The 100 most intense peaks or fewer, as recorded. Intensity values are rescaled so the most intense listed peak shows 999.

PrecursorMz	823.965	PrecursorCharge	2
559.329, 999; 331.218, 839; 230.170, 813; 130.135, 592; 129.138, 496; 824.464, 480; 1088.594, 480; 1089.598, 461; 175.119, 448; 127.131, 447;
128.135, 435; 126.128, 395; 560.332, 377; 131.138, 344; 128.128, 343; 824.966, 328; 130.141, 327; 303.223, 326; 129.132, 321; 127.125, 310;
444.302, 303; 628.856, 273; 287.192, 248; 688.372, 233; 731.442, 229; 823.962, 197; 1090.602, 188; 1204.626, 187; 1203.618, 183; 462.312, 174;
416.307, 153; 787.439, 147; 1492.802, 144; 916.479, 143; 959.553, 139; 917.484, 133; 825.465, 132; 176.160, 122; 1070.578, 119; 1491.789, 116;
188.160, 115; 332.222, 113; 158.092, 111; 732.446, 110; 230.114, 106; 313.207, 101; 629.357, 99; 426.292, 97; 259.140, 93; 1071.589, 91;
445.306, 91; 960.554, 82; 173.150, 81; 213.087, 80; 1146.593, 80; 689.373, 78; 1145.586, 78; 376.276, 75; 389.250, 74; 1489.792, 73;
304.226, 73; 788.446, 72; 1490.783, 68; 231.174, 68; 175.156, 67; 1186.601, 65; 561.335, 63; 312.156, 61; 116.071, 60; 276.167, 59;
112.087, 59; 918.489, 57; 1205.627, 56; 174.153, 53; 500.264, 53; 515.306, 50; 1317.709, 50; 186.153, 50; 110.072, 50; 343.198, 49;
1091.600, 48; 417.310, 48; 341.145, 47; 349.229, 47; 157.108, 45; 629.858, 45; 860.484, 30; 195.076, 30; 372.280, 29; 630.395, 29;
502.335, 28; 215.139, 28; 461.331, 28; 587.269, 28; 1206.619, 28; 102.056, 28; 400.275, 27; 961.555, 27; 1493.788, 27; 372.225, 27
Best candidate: [TMT6plex]-TIN[Deamidated]EVETQILTR, probability 99%
Modified residues: a TMT 6/10/11-plex tag on the N-terminus and deamidation on N3 | Backbone bonds with an ion: 11 of 11 | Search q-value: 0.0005 | Species: Mus musculus | Precursor neutral mass: 1645.915 Da | Order taken from the database: none
Peak annotations: b3+ (559.329), b1+ (331.218), tag ion (230.170), tag reporter (130.135), tag reporter (129.138), y9+ (1088.594), y9+ isotope (1089.598), y1+ (175.119), tag reporter (127.131), tag reporter (128.135), tag reporter (126.128), b3+ isotope (560.332), tag reporter (131.138), tag reporter (128.128), tag reporter (130.141), a1+ (303.223), tag reporter (129.132), tag reporter (127.125), b2+ (444.302), b4+ (688.372), y6+ (731.442), prec++ (823.962), y9+ 2nd isotope (1090.602), y10+ isotope (1204.626), y10+ (1203.618), a2+ (416.307), b5+ (787.439), b6+ (916.479), y8+ (959.553), b6+ isotope (917.484), y9-H2O+ (1070.578), b1+ isotope (332.222), y1-NH3+ (158.092), y6+ isotope (732.446), int(TQ) (230.114), b2-H2O+ (426.292), y2-NH3+ (259.140), y9-H2O+ isotope (1071.589), b2+ isotope (445.306), y8+ isotope (960.554), b8+ isotope (1146.593), b4+ isotope (689.373), b8+ (1145.586), y3+ (389.250), a1+ isotope (304.226), b5+ isotope (788.446), tag ion isotope (231.174), y10-NH3+ (1186.601), b3+ 2nd isotope (561.335), y2+ (276.167), imm(R-NH3) (112.087), b6+ 2nd isotope (918.489), y10+ 2nd isotope (1205.627), int(TQI) (343.198), y9+ 3rd isotope (1091.600), a2+ isotope (417.310), y1-H2O+ (157.108), y7+ (860.484), y5+ (630.395), y4+ (502.335), int(LT) (215.139), imm(E) (102.056), y8+ 2nd isotope (961.555), y3-NH3+ (372.225)

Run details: The sample was taken from Mus musculus. The sample: strain: C57BL/6 background; material: tibialis anterior muscle; health: mixed: healthy and Duchenne muscular dystrophy models; time: 80 weeks of age; multiplexed genotypes: wild type, mdx, mdx52 (3 mice each); fraction: IEF fraction 13. Protease for the digest: trypsin. Tandem mass spectra were obtained on Q Exactive by means of HCD fragmentation.